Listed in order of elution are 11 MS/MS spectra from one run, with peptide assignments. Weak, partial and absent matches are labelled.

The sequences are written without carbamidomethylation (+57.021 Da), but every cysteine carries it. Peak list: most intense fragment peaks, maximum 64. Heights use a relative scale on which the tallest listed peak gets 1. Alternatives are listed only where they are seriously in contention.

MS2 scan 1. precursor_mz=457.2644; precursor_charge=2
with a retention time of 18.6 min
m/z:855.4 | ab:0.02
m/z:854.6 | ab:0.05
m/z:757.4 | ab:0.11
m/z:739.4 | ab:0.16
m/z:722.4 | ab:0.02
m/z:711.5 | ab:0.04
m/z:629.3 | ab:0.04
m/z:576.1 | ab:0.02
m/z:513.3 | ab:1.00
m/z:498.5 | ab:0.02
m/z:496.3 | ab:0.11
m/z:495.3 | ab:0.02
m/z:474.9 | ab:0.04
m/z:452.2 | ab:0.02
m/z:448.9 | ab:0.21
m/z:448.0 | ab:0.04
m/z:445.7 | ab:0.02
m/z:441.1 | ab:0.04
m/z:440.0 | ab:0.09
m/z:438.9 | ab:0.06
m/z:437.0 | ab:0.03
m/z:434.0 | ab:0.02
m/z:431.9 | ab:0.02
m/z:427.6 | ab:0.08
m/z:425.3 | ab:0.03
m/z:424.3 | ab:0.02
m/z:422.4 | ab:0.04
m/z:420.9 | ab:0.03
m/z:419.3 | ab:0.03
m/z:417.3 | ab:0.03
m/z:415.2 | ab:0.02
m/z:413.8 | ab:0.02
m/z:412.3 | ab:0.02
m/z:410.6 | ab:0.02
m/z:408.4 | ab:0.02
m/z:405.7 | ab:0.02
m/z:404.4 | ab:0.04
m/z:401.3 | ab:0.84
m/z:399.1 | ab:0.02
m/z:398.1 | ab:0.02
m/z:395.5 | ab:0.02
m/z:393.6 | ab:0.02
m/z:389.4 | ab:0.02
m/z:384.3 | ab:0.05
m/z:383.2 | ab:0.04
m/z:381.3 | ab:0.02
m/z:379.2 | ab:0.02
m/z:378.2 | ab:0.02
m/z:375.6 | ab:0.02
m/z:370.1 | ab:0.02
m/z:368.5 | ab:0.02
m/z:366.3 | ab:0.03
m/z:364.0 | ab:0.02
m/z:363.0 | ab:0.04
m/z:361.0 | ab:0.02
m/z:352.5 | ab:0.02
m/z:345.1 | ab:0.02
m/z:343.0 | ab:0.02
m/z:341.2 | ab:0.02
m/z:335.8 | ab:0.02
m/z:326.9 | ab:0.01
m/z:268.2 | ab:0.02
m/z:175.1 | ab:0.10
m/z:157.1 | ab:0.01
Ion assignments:
y1 +R: 175.1
y3 +PE: 401.3
y5 +LD: 629.3
y6 +K: 757.4
b4: 513.3
b6 +PE: 739.4
y3-H2O: 383.2
y3-NH3: 384.3
b3-NH3: 381.3
b4-NH3: 496.3
b6-NH3: 722.4
Ranking:
- RKLDPER [high, 85%]

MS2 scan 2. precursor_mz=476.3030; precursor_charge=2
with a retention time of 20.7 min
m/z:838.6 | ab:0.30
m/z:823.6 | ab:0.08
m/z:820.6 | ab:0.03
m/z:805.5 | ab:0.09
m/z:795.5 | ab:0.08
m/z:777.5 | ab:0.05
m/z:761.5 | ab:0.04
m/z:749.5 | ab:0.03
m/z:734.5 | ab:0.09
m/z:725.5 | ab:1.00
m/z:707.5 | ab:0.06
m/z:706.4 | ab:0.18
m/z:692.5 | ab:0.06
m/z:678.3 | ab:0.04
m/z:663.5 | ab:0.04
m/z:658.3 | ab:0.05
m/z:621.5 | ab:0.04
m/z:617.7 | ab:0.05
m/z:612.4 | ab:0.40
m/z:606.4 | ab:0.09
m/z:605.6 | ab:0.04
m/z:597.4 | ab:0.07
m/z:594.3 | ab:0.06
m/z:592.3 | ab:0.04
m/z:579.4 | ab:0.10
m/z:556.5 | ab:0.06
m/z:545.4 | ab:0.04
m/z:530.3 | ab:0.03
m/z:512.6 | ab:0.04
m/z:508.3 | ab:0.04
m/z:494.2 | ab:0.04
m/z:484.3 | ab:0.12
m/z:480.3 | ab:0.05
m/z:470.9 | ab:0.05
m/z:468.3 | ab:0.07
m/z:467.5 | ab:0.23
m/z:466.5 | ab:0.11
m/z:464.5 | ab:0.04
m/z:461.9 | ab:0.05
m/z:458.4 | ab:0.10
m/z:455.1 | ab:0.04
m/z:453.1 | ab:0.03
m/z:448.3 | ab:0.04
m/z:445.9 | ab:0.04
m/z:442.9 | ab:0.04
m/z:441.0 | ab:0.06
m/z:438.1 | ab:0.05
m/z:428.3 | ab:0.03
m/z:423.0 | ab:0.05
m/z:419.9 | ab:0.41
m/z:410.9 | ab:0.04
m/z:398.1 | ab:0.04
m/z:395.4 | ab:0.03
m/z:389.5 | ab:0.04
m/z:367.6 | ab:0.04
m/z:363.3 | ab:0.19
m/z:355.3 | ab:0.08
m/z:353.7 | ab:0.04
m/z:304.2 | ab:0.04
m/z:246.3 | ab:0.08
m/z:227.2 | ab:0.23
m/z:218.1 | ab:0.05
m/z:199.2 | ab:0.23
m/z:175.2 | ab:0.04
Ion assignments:
y2 +AK: 218.1
y3 +H: 355.3
y4 +E: 484.3
y5 +K: 612.4
y6 +I: 725.5
y6^2: 363.3
y7 +L: 838.6
y7^2: 419.9
b2 +IL: 227.2
b5 +IKE: 597.4
b6 +H: 734.5
b7 +A: 805.5
y5-H2O: 594.3
y7-H2O: 820.6
b5-H2O: 579.4
a2: 199.2
p-H2O^2: 467.5
Ranking:
- ILIKEHAK [very high, 98%]

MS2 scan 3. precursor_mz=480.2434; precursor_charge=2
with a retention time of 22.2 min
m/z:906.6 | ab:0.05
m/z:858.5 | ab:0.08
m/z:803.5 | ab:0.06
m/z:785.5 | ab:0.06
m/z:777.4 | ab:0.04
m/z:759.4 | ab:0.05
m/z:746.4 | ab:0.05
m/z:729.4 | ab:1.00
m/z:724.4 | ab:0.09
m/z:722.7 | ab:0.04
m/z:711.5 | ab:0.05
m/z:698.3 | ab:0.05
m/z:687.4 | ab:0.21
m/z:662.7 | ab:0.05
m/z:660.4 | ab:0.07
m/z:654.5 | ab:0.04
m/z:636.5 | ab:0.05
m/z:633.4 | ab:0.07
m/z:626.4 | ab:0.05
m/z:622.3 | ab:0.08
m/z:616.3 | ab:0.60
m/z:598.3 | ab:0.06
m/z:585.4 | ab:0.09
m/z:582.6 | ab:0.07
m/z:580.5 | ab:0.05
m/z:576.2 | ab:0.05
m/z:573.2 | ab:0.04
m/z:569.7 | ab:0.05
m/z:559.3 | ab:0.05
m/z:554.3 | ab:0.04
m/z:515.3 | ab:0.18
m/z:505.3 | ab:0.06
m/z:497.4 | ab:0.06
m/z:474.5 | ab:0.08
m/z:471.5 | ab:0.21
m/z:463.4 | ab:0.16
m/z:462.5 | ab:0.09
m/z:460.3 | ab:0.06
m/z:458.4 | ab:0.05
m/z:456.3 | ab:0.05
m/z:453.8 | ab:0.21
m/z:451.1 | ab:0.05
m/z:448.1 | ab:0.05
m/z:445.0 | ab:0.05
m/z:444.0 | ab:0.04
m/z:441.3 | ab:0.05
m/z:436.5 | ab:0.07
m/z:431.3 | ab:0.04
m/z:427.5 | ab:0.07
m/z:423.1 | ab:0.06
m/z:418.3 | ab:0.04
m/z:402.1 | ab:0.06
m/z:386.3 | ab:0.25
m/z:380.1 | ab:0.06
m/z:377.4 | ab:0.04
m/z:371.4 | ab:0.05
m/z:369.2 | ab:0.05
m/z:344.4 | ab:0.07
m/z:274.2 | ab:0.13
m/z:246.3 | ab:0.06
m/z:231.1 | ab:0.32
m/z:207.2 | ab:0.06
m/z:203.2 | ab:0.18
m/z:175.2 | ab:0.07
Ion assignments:
y1 +R: 175.2
y3 +PN: 386.3
y4 +E: 515.3
y5 +T: 616.3
y6 +L: 729.4
y7 +E: 858.5
b2 +TE: 231.1
b3 +L: 344.4
b7: 785.5
y3-NH3: 369.2
y4-H2O: 497.4
y5-H2O: 598.3
y6-H2O: 711.5
a2: 203.2
p-H2O^2: 471.5
Ranking:
- TELTEPNR [high, 95%]

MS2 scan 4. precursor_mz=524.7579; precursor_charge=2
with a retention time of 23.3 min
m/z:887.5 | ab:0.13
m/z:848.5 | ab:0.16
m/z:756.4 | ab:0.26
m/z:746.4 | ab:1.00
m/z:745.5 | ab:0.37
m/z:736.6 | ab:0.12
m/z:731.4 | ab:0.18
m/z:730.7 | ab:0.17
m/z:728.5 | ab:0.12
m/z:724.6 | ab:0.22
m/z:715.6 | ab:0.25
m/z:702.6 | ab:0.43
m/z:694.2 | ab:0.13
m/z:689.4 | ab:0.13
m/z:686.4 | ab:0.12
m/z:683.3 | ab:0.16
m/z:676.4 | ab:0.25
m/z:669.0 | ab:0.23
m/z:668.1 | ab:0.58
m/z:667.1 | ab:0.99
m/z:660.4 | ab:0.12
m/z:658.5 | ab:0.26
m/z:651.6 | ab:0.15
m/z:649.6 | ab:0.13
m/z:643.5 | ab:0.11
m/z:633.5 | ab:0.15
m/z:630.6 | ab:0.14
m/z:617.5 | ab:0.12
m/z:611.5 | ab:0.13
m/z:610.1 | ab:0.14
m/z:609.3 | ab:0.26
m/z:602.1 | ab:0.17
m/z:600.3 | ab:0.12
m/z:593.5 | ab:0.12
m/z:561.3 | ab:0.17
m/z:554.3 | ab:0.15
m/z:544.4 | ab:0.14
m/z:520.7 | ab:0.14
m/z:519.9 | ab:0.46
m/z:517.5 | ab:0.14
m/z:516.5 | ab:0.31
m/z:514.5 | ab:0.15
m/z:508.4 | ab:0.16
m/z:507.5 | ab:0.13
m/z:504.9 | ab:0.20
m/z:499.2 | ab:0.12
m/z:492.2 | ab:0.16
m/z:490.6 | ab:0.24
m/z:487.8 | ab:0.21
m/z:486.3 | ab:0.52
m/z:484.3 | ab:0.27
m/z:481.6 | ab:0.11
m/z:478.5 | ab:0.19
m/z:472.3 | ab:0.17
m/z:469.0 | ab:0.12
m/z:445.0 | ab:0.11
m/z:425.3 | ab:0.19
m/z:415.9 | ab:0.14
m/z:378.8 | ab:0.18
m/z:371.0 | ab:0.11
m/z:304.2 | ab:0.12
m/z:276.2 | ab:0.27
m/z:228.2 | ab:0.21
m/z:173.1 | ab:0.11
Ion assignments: nothing assigned
Ranking: unidentified

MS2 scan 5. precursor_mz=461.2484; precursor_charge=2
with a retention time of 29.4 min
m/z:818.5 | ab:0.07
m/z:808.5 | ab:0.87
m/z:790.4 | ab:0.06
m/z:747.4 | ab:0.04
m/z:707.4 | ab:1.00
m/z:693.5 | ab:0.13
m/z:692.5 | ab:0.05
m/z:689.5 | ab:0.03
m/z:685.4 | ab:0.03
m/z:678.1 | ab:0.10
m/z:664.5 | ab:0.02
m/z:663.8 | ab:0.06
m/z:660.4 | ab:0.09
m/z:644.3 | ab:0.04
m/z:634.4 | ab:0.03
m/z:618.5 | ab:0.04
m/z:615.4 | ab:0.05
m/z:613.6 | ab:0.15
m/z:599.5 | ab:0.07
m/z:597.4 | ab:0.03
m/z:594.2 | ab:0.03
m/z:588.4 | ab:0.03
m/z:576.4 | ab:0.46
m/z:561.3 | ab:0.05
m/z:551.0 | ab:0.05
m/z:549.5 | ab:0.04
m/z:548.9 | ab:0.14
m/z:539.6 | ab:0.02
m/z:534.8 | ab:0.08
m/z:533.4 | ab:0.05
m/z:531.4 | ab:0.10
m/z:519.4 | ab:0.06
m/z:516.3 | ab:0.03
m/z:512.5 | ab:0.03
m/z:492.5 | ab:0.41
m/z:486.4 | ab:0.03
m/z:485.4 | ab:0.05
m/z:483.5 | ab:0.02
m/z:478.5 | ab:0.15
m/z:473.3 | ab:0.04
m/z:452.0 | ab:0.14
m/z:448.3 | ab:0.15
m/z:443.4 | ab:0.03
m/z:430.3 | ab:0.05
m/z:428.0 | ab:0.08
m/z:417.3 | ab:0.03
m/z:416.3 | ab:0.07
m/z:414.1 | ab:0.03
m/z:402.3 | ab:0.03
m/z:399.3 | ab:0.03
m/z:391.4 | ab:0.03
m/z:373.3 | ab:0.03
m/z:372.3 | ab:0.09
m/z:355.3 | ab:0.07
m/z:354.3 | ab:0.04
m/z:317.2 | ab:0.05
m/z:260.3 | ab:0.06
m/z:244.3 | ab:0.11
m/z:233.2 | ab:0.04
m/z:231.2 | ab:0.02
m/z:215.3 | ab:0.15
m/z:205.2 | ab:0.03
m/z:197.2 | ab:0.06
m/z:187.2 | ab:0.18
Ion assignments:
y2 +IK: 260.3
y3 +M: 391.4
y4 +G: 448.3
y5 +A: 519.4
y6 +G: 576.4
y7 +M: 707.4
y8 +T: 808.5
b2 +IT: 215.3
b6: 531.4
y4-H2O: 430.3
y8-H2O: 790.4
b2-H2O: 197.2
b7-H2O: 644.3
a2: 187.2
a7: 634.4
p-H2O^2: 452.0
Ranking:
- ITMGAGMIK [very high, 99%]

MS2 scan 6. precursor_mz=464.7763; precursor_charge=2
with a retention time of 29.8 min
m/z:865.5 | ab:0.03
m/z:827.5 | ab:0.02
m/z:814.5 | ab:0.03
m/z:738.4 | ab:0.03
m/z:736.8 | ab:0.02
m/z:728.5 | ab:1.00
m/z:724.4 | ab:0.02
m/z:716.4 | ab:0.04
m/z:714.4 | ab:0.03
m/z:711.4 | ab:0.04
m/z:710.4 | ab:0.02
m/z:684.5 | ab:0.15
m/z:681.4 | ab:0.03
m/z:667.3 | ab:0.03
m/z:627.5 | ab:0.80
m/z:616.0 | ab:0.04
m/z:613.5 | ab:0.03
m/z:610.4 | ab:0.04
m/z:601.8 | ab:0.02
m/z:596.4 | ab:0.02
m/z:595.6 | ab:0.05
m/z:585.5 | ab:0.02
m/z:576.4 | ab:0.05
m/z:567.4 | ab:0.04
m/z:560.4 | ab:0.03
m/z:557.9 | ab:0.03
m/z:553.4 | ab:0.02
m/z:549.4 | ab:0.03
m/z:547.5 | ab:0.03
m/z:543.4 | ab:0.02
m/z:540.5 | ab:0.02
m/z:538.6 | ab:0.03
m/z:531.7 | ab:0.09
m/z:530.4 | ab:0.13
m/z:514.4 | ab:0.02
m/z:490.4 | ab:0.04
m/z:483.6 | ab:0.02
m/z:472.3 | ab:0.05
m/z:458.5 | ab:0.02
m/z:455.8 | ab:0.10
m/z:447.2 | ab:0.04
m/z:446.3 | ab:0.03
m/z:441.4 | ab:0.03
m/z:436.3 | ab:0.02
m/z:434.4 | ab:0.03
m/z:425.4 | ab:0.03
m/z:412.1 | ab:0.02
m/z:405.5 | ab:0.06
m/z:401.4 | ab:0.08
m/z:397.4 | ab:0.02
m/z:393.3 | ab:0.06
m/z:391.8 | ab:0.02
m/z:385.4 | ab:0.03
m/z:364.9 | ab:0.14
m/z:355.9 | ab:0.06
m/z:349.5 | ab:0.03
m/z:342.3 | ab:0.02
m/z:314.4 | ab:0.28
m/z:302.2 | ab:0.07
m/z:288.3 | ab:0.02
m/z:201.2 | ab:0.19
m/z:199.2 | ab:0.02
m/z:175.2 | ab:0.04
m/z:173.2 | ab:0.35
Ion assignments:
y1 +R: 175.2
y2 +L: 288.3
y3 +L: 401.4
y4 +E: 530.4
y5 +P: 627.5
y5^2: 314.4
y6 +T: 728.5
y6^2: 364.9
y7 +V: 827.5
b2 +TV: 201.2
b3 +T: 302.2
y5-NH3: 610.4
y6-NH3: 711.4
a2: 173.2
p-H2O^2: 455.8
Ranking:
- TVTPELLR [very high, 99%]

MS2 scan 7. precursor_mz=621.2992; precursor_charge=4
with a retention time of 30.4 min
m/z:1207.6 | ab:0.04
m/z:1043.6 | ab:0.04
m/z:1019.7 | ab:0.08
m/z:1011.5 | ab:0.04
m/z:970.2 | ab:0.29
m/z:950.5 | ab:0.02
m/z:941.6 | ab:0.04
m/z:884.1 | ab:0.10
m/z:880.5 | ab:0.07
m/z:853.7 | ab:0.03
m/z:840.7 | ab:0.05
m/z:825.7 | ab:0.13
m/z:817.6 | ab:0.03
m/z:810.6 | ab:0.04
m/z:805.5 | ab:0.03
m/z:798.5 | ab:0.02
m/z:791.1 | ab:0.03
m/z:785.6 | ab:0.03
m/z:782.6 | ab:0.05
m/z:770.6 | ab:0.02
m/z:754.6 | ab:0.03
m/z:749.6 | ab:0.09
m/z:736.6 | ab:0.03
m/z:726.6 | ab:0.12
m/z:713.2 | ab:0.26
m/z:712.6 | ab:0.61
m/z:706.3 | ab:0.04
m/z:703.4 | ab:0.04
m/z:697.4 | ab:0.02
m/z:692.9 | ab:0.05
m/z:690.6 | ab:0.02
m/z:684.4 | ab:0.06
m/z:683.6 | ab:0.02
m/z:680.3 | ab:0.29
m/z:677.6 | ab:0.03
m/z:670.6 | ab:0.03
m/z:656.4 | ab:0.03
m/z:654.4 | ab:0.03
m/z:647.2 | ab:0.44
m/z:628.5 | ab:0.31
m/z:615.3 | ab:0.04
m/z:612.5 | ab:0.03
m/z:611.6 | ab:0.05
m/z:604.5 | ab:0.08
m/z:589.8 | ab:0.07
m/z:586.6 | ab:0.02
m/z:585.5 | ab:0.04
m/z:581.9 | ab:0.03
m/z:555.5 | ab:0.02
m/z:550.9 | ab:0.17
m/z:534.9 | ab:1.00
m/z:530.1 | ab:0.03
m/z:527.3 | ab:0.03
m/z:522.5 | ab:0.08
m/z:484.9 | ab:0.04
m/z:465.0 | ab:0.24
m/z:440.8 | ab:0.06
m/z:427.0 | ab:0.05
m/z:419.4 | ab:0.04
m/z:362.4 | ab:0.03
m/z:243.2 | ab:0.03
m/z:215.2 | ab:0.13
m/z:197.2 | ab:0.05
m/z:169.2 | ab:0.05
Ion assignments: nothing assigned
Ranking: none found

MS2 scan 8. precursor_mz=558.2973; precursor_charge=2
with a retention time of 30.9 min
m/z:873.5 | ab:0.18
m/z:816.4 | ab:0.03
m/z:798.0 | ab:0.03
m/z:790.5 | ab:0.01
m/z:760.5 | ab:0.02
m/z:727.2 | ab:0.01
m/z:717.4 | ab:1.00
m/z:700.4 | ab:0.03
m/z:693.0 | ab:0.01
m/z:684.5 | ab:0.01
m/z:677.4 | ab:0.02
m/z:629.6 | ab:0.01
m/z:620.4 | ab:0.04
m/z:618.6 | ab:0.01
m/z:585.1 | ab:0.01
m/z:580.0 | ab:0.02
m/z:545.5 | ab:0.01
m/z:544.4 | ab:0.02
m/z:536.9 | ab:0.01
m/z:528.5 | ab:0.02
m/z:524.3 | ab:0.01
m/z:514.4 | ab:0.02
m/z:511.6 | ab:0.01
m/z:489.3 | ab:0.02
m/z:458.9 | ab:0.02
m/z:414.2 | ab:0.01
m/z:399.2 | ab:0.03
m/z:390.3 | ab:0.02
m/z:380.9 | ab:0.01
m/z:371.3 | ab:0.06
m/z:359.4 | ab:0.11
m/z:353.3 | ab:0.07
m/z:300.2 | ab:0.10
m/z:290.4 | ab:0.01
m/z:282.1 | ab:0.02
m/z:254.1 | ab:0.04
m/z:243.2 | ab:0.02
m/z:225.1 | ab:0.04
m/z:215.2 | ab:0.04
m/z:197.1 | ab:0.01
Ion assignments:
y4: 390.3
y5 +V: 489.3
y6 +M: 620.4
y7 +P: 717.4
y7^2: 359.4
y8 +V: 816.4
y9 +G: 873.5
b2 +EL: 243.2
b3 +G: 300.2
b4 +V: 399.2
y7-NH3: 700.4
b2-H2O: 225.1
a2: 215.2
a4: 371.3
Ranking:
- ELGVPMVSGAR [very high, 98%]

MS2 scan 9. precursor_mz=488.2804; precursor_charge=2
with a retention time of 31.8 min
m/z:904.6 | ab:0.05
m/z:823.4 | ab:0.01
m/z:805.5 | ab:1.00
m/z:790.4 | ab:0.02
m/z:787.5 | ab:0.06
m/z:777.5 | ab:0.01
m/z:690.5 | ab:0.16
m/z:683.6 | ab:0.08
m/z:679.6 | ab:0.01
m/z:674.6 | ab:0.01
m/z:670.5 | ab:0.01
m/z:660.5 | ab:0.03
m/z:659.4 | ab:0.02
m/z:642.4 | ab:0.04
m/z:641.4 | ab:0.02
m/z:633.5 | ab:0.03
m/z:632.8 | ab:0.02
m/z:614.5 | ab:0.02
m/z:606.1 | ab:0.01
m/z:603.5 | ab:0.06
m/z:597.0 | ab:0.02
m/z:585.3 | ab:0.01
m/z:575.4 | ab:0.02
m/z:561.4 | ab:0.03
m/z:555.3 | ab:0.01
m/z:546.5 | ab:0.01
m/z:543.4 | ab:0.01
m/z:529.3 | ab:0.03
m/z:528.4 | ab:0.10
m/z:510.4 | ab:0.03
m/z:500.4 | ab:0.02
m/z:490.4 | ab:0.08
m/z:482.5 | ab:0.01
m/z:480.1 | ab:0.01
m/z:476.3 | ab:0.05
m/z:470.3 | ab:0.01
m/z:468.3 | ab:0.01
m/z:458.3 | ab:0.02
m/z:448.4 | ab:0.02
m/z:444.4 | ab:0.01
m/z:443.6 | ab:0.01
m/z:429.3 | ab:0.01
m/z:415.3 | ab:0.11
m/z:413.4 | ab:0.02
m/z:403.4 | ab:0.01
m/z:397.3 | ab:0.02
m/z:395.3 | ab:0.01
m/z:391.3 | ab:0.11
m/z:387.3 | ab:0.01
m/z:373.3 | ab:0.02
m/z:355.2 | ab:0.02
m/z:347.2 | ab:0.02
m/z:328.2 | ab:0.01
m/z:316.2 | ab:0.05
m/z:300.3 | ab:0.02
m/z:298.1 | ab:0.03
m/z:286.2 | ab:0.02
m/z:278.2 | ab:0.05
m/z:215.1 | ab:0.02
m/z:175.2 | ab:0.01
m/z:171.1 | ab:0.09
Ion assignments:
y2 +MK: 278.2
y3 +L: 391.3
y4 +V: 490.4
y5 +I: 603.5
y6 +S: 690.5
y7 +D: 805.5
y8 +V: 904.6
b2 +AV: 171.1
b3 +D: 286.2
y7-H2O: 787.5
a5: 458.3
Ranking:
- AVDSIVLMK [very high, 99%]

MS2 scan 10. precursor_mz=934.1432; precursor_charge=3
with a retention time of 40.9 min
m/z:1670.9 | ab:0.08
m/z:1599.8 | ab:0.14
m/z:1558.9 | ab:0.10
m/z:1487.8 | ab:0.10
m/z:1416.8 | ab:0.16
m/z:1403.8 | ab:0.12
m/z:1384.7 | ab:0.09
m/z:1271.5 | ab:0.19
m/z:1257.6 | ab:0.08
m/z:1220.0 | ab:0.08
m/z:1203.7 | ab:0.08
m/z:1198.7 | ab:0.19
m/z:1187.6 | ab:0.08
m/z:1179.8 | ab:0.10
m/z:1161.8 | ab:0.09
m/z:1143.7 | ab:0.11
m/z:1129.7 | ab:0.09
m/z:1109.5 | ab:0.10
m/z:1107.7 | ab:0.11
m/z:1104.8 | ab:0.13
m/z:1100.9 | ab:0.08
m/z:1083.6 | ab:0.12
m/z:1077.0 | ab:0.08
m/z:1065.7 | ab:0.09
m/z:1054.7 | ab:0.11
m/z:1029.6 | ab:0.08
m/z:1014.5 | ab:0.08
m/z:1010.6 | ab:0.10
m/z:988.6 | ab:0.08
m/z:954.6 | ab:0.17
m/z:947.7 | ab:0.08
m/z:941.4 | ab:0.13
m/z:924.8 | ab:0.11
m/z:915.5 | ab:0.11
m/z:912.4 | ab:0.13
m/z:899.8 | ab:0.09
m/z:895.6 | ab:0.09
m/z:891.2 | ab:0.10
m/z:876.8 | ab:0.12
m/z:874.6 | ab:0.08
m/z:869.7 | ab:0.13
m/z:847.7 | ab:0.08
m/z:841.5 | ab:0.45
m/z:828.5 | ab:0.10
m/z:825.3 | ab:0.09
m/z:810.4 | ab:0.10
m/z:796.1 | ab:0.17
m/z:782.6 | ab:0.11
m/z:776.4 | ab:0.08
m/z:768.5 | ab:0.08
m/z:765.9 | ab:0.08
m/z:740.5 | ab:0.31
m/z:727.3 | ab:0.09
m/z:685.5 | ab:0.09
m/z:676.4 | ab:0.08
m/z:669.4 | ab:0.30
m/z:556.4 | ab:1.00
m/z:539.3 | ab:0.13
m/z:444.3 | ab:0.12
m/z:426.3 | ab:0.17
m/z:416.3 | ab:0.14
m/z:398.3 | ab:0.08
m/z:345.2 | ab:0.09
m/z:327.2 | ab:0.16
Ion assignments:
y5: 556.4
y6 +I: 669.4
y7 +A: 740.5
y8 +T: 841.5
y9 +L: 954.6
y10 +E: 1083.6
y11 +D: 1198.7
y13 +SM: 1416.8
y14 +A: 1487.8
y15 +A: 1558.9
y24^2: 1257.6
b4: 345.2
b5 +V: 444.3
b10: 1029.6
b14: 1384.7
y5-NH3: 539.3
y10-H2O: 1065.7
b4-H2O: 327.2
b5-H2O: 426.3
a5: 416.3
a7: 676.4
Ranking:
- SVTGVPYPIDVNAASMDELTAIPGINR [very high, 99%]

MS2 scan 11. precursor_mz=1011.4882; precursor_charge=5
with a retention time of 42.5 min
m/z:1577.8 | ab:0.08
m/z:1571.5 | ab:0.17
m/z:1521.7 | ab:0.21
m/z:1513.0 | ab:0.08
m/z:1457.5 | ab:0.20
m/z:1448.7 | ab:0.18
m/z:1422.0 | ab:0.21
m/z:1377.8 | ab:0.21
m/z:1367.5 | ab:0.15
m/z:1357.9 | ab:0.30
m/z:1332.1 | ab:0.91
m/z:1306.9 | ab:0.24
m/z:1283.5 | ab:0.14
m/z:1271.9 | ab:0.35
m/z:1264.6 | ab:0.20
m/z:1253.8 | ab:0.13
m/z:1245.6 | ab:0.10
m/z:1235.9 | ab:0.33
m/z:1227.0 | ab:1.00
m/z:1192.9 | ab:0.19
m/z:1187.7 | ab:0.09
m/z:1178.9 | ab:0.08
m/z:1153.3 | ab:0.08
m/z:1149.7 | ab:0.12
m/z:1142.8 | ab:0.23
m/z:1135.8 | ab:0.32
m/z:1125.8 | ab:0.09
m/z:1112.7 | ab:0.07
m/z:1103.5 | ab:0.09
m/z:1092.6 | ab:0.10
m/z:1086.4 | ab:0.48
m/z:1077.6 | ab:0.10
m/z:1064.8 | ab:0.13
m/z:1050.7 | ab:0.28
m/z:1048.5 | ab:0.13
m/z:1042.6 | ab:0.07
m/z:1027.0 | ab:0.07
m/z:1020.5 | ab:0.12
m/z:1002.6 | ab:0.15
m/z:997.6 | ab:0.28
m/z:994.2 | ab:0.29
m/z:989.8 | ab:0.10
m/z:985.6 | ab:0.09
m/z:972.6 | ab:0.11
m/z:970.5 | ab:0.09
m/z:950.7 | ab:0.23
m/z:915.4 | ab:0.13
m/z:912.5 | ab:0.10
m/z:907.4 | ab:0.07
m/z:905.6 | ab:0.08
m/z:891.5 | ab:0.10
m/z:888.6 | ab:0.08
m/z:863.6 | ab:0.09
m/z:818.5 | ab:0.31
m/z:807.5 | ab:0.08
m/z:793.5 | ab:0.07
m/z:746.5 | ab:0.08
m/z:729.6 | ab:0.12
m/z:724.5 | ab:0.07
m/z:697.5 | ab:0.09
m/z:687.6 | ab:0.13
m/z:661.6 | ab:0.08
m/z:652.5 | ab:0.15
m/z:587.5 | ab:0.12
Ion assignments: nothing assigned
Ranking: unidentified

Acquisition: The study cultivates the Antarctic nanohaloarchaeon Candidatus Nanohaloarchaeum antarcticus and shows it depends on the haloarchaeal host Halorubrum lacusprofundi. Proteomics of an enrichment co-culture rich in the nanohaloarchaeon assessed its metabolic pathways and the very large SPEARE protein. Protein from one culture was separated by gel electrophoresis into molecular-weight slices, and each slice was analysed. Sample conditions: run type: fraction series; organism: Candidatus Nanohaloarchaeum antarcticus with Halorubrum lacusprofundi (enrichment co-culture); material: cells (whole cell protein extract); extract: SDS-PAGE gel slice, in-gel trypsin digest; fraction: gel slice 52-95 kDa. Digested with trypsin. Data acquired on Orbitrap Fusion Lumos. Fragment masses are of low resolution, good to about 0.5 m/z.